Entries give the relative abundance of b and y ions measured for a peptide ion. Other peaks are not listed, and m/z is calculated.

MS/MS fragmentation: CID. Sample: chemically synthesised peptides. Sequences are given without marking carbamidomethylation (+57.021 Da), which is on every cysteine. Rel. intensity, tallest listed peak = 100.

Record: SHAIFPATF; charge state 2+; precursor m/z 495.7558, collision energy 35
166.09	32	y1
205.11	1	b4++
225.10	2	b2
267.13	32	y2
296.14	2	b3
327.17	1	b6++
338.17	1	y3
362.69	2	b7++
409.22	22	b4
413.22	100	b8++
435.22	50	y4
452.24	1	y8++
556.29	57	b5
582.29	20	y5
653.34	2	b6
695.38	1	y6
724.38	48	b7
766.41	1	y7
825.43	68	b8
903.47	1	y8

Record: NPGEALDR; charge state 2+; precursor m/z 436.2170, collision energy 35
175.12	7	y1
212.10	11	b2
237.64	1	y4++
269.12	3	b3
290.15	7	y2
330.67	3	y6++
379.20	100	y7++
398.17	19	b4
403.23	19	y3
469.20	4	b5
474.27	25	y4
582.29	2	b6
603.31	12	y5
660.33	31	y6
697.32	5	b7
757.38	1	y7

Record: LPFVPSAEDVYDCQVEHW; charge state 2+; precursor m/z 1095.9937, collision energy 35
342.16	8	y2
358.21	3	b3
457.28	11	b4
471.20	3	y3
554.33	8	b5
570.27	27	y4
618.26	4	y9++
641.37	3	b6
675.77	3	y10++
698.33	8	y5
712.40	7	b7
740.30	6	y11++
819.33	6	y13++
841.45	12	b8
858.36	35	y6
867.86	62	y14++
917.39	10	y15++
956.47	26	b9
973.38	69	y7
990.93	8	y16++
993.95	22	b17++
1039.45	36	y17++
1055.54	26	b10
1136.45	30	y8
1218.60	11	b11
1235.52	14	y9
1333.63	17	b12
1350.54	16	y10
1479.58	6	y11
1493.66	2	b13
1550.62	8	y12
1621.72	2	b14
1637.65	4	y13
1720.79	3	b15
1734.71	100	y14
1833.77	8	y15
1849.83	5	b16
1980.84	2	y16

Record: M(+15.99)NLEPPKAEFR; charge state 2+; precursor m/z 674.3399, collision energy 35
262.09	11	b2
322.19	18	y2
374.21	2	y6++
375.17	17	b3
422.74	13	y7++
449.23	1	b8++
451.23	2	y3
487.26	5	y8++
504.21	18	b4
513.75	1	b9++
522.27	5	y4
543.80	3	y9++
587.28	1	b10++
600.82	2	y10++
601.27	2	b5
650.36	4	y5
698.32	1	b6
747.41	5	y6
826.41	2	b7
844.47	100	y7
897.45	1	b8
973.51	19	y8
1026.49	16	b9
1086.59	5	y9
1173.56	2	b10
1200.64	1	y10

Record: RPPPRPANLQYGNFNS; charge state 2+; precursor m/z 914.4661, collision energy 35
254.16	1	b2
351.21	1	b3
367.16	1	y3
443.75	1	b8++
448.27	2	b4
500.30	1	b9++
538.23	1	y5
564.33	6	b10++
604.37	8	b5
645.86	4	b11++
674.37	6	b12++
701.29	5	y6
701.42	5	b6
731.39	8	b13++
739.36	1	y13++
772.46	2	b7
787.89	8	y14++
804.92	13	b14++
829.35	4	y7
836.42	23	y15++
861.94	100	b15++
886.50	4	b8
942.43	1	y8
999.58	2	b9
1056.47	1	y9
1127.51	2	y10
1127.64	2	b10
1224.56	9	y11
1290.71	1	b11
1347.73	1	b12
1380.67	2	y12
1461.77	1	b13
1477.72	11	y13
1574.77	69	y14
1671.82	31	y15

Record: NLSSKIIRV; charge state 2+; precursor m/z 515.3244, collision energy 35
228.13	29	b2
265.65	1	b5++
274.19	12	y2
314.73	10	y5++
315.17	10	b3
322.19	1	b6++
358.24	3	y6++
378.73	1	b7++
387.27	21	y3
401.76	83	y7++
402.20	83	b4
456.78	48	b8++
458.30	35	y8++
500.36	45	y4
530.29	3	b5
628.45	19	y5
643.38	7	b6
715.48	42	y6
756.46	5	b7
802.51	100	y7
912.56	1	b8
915.60	1	y8

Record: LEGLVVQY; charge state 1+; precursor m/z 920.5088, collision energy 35
300.16	10	b3
310.14	6	y2
409.21	16	y3
413.24	9	b4
508.28	10	y4
512.31	61	b5
611.38	95	b6
621.36	2	y5
678.38	14	y6
739.43	100	b7
807.42	1	y7